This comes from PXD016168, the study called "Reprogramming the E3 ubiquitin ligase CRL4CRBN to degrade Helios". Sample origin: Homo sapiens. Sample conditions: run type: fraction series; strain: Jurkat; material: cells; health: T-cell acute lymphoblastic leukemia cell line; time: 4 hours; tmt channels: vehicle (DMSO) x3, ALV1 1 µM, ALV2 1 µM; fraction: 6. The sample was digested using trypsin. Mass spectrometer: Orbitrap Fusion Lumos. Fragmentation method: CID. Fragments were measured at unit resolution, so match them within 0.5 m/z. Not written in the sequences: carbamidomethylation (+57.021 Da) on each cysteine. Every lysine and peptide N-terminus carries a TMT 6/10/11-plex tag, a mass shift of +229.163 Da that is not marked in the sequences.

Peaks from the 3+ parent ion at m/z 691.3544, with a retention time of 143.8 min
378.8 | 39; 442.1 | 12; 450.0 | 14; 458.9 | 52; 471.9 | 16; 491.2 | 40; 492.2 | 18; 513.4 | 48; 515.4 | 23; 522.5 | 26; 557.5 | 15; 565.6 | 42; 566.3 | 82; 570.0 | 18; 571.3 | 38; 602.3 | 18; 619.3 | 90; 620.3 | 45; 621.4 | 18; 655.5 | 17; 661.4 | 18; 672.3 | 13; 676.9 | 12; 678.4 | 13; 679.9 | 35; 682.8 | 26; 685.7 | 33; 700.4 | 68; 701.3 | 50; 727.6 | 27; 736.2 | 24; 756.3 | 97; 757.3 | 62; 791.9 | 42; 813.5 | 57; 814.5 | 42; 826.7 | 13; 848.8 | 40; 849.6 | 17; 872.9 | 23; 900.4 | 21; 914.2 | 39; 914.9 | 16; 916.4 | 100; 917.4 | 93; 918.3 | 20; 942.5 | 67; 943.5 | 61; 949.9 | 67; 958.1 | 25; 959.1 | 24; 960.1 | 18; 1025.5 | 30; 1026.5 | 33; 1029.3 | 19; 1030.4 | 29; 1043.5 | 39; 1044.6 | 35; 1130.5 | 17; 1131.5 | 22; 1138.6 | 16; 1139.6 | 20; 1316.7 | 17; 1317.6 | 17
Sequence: VLEELETLCHQNMAR (99%)
Molecular formula: C84[13C]4H147N24[15N]O28S2; Precursor error: +1.0 ppm; Explained intensity: 58%; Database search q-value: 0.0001; Source protein: E3 ubiquitin-protein ligase Jade-2 (JADE2, Q9NQC1); Order not fixed by the main ion series: V1-E3
Peak annotations: 378.8 -> y6(2+); 458.9 -> y7(2+); 471.9 -> b6(2+); 491.2 -> y4; 513.4 -> b7-H2O(2+); 515.4 -> y8(2+); 522.5 -> b7(2+); 565.6 -> y9(2+); 570.0 -> b8-H2O(2+); 571.3 -> b3; 602.3 -> y5-NH3; 619.3 -> y5; 620.3 -> y5 isotope; 672.3 -> a4; 700.4 -> b4; 727.6 -> b10(2+); 756.3 -> y6; 757.3 -> y6 isotope; 791.9 -> b11(2+); 813.5 -> b5; 848.8 -> b12(2+); 914.2 -> b13(2+); 916.4 -> y7; 942.5 -> b6; 949.9 -> b14(2+); 1029.3 -> y8; 1043.5 -> b7; 1130.5 -> y9; 1138.6 -> b8-H2O; 1316.7 -> b9; 1317.6 -> b9 isotope